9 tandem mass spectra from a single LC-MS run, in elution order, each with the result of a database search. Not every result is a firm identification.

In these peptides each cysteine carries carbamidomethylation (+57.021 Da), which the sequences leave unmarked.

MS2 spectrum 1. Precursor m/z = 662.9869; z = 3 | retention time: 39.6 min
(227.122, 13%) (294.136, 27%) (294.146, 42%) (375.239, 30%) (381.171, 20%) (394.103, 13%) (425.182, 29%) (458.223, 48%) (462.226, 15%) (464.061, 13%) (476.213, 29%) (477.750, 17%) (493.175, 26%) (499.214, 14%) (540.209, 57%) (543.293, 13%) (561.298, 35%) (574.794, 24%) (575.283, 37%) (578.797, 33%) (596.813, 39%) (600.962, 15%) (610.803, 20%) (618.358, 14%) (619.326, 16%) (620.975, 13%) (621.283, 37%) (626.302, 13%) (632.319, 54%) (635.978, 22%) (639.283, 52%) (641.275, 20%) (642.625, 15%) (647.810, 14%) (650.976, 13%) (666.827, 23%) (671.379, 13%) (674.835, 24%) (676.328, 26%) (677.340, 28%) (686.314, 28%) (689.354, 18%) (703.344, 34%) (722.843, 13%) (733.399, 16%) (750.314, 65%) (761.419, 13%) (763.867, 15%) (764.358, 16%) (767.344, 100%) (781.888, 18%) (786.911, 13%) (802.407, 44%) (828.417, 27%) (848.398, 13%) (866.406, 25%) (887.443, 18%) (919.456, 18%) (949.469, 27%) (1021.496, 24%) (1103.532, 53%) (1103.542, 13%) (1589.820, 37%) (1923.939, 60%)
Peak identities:
294.146 → y2
425.182 → y3
540.209 → y4
639.283 → y5
767.344 → y6
866.406 → y7
600.962 → y15^3
462.226 → b4
561.298 → b5
676.328 → b6
919.456 → b8
610.803 → b11^2
674.835 → b12^2
781.888 → b14^2
476.213 → y4-CH4SO
575.283 → y5-CH4SO
621.283 → y5-H2O
703.344 → y6-CH4SO
750.314 → y6-NH3
802.407 → y7-CH4SO
848.398 → y7-H2O
647.810 → y11-NH3^2
1589.820 → y14-CH4SO
949.469 → y16-H2O^2
543.293 → b5-H2O
1103.532 → b10-H2O
375.239 → int(FKV)
458.223 → int(VDKD)
493.175 → int(VDMM[Oxidation])
Assignment: ADFKVDKDTTVQVDMM[Oxidation]K (80%); ADFKVDKDTTVQVDM[Oxidation]MK (20%)

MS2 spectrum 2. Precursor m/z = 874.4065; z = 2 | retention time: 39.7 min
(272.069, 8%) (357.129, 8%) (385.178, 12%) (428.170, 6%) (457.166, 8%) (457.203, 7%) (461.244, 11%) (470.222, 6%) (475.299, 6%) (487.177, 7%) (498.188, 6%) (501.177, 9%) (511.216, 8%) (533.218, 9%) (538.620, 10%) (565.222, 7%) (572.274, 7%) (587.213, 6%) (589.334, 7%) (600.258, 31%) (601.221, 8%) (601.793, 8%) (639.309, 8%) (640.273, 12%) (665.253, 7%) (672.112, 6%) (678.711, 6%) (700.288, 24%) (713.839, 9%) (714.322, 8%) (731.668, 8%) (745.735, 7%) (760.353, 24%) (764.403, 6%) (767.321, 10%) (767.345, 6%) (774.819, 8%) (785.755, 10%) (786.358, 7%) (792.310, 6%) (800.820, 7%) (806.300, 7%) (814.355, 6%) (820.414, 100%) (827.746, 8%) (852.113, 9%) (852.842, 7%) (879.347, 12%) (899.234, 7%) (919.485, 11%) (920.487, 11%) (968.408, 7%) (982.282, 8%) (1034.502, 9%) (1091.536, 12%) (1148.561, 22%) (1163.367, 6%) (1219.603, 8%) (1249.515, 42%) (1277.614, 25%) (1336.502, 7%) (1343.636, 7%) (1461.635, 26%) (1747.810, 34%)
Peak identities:
589.334 → y5
820.414 → y8
919.485 → y9
1034.502 → y10
1091.536 → y11
1148.561 → y12
1219.603 → y13
760.353 → y17^2
600.258 → b7
601.793 → y13-NH3^2
511.216 → b6-H2O
1747.810 → precursor
920.487 → y9 isotope
Assignment: DIGGEGAGGDVGSSDVTVR (90%)
Error: -2.1 ppm
Protein: Alpha-2-macroglobulin-like protein 1 (LOC113048789, A0A6P6K2X9)
Residues: 704-722

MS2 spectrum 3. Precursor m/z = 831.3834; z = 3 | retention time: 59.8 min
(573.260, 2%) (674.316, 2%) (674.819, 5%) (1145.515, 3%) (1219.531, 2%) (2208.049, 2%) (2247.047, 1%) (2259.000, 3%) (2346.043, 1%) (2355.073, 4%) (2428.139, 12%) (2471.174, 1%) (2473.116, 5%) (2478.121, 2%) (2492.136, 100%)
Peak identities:
1145.515 → y9
573.260 → y9^2
2355.073 → y18
1219.531 → b9
674.316 → b10^2
2259.000 → b17
2346.043 → b18
2492.136 → precursor
Assignment: HFEEYRDELKPFM[Oxidation]EDYLSK (90%)
Error: -3.3 ppm
Protein: Apolipoprotein A-I-2-like (LOC113058252, A0A6P6LEJ7)
Residues: 127-145

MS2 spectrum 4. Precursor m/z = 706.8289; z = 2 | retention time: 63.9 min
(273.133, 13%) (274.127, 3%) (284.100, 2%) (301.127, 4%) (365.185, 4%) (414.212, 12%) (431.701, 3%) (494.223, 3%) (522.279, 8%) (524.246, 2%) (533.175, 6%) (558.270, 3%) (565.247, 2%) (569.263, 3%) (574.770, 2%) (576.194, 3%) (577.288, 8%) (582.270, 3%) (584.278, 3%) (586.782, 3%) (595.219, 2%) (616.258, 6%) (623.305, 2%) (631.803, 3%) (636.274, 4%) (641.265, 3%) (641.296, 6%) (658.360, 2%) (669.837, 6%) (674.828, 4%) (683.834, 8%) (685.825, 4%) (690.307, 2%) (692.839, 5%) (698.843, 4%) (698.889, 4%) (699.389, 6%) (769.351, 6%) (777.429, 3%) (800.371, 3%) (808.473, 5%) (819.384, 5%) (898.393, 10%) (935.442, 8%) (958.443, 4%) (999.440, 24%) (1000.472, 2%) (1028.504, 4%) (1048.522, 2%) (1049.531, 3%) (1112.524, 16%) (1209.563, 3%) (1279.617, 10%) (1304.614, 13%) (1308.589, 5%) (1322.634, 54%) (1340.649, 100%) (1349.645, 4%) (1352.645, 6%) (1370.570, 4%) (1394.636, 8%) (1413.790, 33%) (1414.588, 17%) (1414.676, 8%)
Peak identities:
365.185 → y3
494.223 → y4
641.296 → y5
769.351 → y6
898.393 → y7
999.440 → y8
1112.524 → y9
301.127 → b2
414.212 → b3
935.442 → y8-CH4SO
1048.522 → y9-CH4SO
284.100 → b2-NH3
273.133 → a2
674.828 → precursor-CH4SO^2
Assignment: NWLTEQFEAM[Oxidation]K (99%)
Error: -0.7 ppm
Protein: Apolipoprotein C-I-like (LOC113059715, A0A6P6LKQ6)
Residues: 102-112

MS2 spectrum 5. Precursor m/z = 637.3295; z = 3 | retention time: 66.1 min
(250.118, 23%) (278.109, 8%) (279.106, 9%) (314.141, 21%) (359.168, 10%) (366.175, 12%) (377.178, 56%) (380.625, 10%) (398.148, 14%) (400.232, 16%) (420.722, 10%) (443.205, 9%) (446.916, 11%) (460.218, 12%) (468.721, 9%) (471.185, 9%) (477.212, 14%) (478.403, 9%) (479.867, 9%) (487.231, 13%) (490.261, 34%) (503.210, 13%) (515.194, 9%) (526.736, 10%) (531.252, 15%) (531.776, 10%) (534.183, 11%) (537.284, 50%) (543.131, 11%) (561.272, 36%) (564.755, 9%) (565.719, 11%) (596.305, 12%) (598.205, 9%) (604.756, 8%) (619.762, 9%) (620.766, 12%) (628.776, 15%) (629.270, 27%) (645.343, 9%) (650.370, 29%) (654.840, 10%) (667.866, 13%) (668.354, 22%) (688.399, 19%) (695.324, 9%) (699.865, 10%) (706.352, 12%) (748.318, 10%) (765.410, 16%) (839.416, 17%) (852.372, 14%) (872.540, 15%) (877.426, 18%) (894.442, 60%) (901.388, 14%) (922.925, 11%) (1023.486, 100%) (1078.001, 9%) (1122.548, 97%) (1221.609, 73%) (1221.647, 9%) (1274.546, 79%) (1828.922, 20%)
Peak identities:
400.232 → y3
537.284 → y4
650.370 → y5
765.410 → y6
894.442 → y7
1023.486 → y8
1122.548 → y9
1221.609 → y10
667.866 → y11^2
314.141 → b3
477.212 → b4
877.426 → y7-NH3
366.175 → int(DLH)
Assignment: AQNYVIVVEEDLHQPR (99%)
Error: -1.4 ppm

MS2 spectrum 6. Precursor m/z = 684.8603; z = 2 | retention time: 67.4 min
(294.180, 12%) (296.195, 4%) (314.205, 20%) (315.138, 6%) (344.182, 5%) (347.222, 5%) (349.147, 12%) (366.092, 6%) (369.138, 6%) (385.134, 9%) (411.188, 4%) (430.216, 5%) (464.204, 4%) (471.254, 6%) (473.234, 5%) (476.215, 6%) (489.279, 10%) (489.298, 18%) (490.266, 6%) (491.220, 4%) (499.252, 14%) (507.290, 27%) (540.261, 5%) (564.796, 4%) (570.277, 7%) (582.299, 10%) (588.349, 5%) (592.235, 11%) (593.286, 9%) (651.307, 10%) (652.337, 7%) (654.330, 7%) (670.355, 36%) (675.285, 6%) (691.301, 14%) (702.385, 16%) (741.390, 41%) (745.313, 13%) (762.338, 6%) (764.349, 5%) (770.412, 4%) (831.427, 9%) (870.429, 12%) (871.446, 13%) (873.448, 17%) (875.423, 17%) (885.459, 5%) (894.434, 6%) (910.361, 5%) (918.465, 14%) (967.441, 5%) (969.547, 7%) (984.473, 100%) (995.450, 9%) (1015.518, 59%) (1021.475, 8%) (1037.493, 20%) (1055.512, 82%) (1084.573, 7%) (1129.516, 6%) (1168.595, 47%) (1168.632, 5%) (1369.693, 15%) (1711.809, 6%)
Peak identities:
294.180 → y2
507.290 → y4
670.355 → y5
741.390 → y6
870.429 → y7
984.473 → y8
1055.512 → y9
1168.595 → y10
314.205 → b3
489.279 → y4-H2O
490.266 → y4-NH3
967.441 → y8-NH3
1037.493 → y9-H2O
296.195 → b3-H2O
349.147 → int(AYN)
Assignment: SILANEAYNVFK (99%)
Error: -1.8 ppm
Protein: Alpha-2-macroglobulin-like protein 1 (LOC113057409, A0A6P6L7T1)
Residues: 671-682

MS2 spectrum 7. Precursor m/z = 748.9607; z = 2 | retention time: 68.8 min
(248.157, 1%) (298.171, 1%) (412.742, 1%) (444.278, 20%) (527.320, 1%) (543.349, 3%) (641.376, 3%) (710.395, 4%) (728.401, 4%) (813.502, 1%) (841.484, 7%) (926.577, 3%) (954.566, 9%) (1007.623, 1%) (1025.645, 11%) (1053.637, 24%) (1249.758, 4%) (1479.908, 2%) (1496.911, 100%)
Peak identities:
248.157 → y2
444.278 → y4
543.349 → y5
641.376 → b6
728.401 → b7
841.484 → b8
954.566 → b9
1053.637 → b10
527.320 → b10^2
1249.758 → b12
710.395 → b7-H2O
926.577 → a9
1025.645 → a10
1496.911 → precursor
Assignment: RGQSLVSLLVPVTK (90%)
Error: -1.2 ppm
Protein: Complement C3-like (LOC113097363, A0A6P6PBH0)
Residues: 505-518

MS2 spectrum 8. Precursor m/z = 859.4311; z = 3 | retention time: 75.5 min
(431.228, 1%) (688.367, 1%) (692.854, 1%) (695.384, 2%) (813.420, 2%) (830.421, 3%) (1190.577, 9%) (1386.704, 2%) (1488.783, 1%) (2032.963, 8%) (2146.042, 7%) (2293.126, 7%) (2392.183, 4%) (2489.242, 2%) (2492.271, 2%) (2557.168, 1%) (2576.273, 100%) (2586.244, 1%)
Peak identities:
695.384 → y5
1190.577 → y10
1488.783 → y13
813.420 → y14^2
2032.963 → y17
2146.042 → y18
2293.126 → y19
2392.183 → y20
2489.242 → y21
830.421 → y21^3
431.228 → b4
1386.704 → b12
2576.273 → precursor
Assignment: SPVFLYEDHLGKPGPEDYPLFR (90%)
Error: -1.3 ppm

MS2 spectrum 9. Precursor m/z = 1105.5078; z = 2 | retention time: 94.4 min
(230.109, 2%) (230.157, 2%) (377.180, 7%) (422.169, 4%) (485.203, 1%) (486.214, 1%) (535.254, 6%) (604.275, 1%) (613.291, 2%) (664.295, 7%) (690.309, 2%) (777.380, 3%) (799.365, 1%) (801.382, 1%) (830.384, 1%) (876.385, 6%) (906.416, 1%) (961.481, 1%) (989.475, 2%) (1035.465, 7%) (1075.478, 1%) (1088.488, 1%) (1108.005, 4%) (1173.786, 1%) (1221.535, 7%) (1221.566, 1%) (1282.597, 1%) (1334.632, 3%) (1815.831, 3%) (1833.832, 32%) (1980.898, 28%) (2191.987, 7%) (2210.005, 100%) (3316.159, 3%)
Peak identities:
422.169 → y3
535.254 → y4
664.295 → y5
777.380 → y6
906.416 → y7
1035.465 → y8
1221.535 → y9
1334.632 → y10
1833.832 → y14
1980.898 → y15
230.109 → b2
377.180 → b3
690.309 → b6
876.385 → b7
989.475 → b8
1815.831 → y14-H2O
961.481 → a8
2210.005 → precursor
Assignment: TQFPESWLWEEIELCDK (99%)
Error: -1.2 ppm
Protein: Complement C3-like (LOC113097363, A0A6P6PBH0)
Residues: 757-773

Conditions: The digest was prepared with trypsin. Measurements were performed with timsTOF Pro as the instrument.